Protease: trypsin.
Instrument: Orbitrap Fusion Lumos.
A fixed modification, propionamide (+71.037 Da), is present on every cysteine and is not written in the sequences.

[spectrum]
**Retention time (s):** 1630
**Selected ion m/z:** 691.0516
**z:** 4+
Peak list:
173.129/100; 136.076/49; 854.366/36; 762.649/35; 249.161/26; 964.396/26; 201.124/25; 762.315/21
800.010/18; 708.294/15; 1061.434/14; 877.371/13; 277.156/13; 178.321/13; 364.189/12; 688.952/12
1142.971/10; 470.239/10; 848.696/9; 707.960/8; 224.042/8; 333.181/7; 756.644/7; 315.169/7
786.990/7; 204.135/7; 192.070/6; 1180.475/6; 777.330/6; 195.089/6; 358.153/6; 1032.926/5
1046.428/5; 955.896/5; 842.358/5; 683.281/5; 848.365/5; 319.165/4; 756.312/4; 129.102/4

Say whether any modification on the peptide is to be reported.
Nope.

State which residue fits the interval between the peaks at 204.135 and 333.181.
Subtraction gives 129.046, which matches the residue mass of glutamate (E) (129.043).

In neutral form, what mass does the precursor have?
Computed: 2760.177 Da. Method: (m/z − 1.00728) × 4.

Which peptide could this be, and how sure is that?
SLYLYGHCAEGDCREDEHAHEGK
ID confidence: 99%

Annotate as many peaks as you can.
129.10,y1-H2O
136.08,Imm-Y
173.13,a2
195.09,GH internal
201.12,b2
204.14,y2
249.16,LY-CO internal
277.16,LY internal
315.17,y3-H2O
333.18,y3
358.15,YGH internal
364.19,b3
470.24,y4
688.95,y17^3
707.96,y18^3
708.29,y18^3 iso1
762.32,y19^3
762.65,y19^3 iso1
777.33,y13^2
800.01,y20^3
854.37,y21^3
877.37,y15^2
964.40,y16^2
1032.93,y17^2
1061.43,y18^2
1142.97,y19^2

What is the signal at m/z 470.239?
The peak at m/z 470.239 is the ion y4, which here means the last 4 residues (HEGK), charge 1+.

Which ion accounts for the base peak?
Identity of m/z 173.129: a2 - the first 2 residues (SL), charge 1+, minus CO.

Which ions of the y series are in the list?
y2, y3, y4, y13, y15, y16, y17, y18, y19, y20 and y21.

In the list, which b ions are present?
b2 and b3.